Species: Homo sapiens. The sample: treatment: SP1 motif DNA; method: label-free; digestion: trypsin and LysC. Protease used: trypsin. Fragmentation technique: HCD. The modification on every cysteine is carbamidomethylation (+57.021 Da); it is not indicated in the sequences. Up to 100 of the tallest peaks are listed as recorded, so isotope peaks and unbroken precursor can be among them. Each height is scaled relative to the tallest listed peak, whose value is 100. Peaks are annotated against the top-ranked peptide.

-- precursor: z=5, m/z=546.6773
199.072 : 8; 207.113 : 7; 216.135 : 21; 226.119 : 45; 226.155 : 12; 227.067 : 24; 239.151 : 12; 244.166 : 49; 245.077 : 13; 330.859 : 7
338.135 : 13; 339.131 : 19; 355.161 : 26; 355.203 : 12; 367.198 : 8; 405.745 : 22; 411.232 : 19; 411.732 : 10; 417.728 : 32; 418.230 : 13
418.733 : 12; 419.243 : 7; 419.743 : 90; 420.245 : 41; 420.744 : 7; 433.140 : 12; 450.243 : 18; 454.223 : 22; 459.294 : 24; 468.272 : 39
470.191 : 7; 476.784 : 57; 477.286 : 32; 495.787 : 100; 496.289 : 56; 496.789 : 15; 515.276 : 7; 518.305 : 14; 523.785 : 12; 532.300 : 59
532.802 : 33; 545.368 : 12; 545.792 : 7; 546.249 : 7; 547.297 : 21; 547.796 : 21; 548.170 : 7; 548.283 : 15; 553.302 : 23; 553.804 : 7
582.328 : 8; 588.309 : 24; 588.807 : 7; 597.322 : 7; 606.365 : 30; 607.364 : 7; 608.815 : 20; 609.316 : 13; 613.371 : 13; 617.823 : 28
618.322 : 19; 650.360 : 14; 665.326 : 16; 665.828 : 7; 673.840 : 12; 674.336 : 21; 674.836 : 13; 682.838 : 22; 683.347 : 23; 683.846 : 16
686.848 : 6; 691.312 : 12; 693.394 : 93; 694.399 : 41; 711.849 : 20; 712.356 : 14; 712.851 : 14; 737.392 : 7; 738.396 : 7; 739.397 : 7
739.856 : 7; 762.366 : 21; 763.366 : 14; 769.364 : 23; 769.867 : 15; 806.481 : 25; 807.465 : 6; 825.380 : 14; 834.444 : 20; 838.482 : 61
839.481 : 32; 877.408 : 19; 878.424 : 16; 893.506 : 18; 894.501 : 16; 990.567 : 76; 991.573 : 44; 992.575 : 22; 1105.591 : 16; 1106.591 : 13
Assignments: {"216.135": "SK internal", "226.119": "PQ internal", "226.155": "y2-H2O+", "227.067": "EN(+0.98)-H2O internal", "239.151": "b2-H2O+", "244.166": "y2+", "245.077": "EN(+0.98) internal", "330.859": "y9+++", "355.161": "PQE internal", "355.203": "b9+++", "411.232": "b7-NH3++", "411.732": "b7-NH3++ iso1", "419.743": "b7++", "420.245": "b7++ iso1", "420.744": "b7++ iso2", "433.140": "EN(+0.98)GM internal", "459.294": "y4+", "468.272": "b8++", "470.191": "PQEN(+0.98) internal", "495.787": "y9++", "496.289": "y9++ iso1", "496.789": "y9++ iso2", "523.785": "b9-NH3++", "532.300": "b9++", "532.802": "b9++ iso1", "553.302": "y10++", "553.804": "y10++ iso1", "588.309": "b10-NH3++", "588.807": "b10-NH3++ iso1", "606.365": "y5+", "607.364": "y5+ iso1", "608.815": "y11-H2O++", "609.316": "y11-H2O++ iso1", "617.823": "y11++", "618.322": "y11++ iso1", "673.840": "b12-H2O++", "674.336": "b12-NH3++", "674.836": "b12-NH3++ iso1", "682.838": "b12++", "683.347": "y12++", "683.846": "y12++ iso1", "693.394": "y6+", "694.399": "y6+ iso1", "711.849": "y13++", "712.356": "y13++ iso1", "712.851": "y13++ iso2", "739.856": "b13-NH3++", "769.364": "y14++", "769.867": "y14++ iso1", "806.481": "y7+", "825.380": "y15-NH3++", "838.482": "b7+", "839.481": "b7+ iso1", "893.506": "y8+", "990.567": "y9+", "991.573": "y9+ iso1", "992.575": "y9+ iso2", "1105.591": "y10+", "1106.591": "y10+ iso1"}
Match: KQKPQEVPQEN(+0.98)GMEDPSISFSKPK - very strong, 99%
Error: +4.5 ppm
Share of listed intensity explained: 73%
Source protein: Nucleolar protein 56 (NOP56, O00567)
Protein's organism: Homo sapiens
Neutral mass: 2728.350 Da
Stretches of unproven order: K1-V7, S21-K22, P23-K24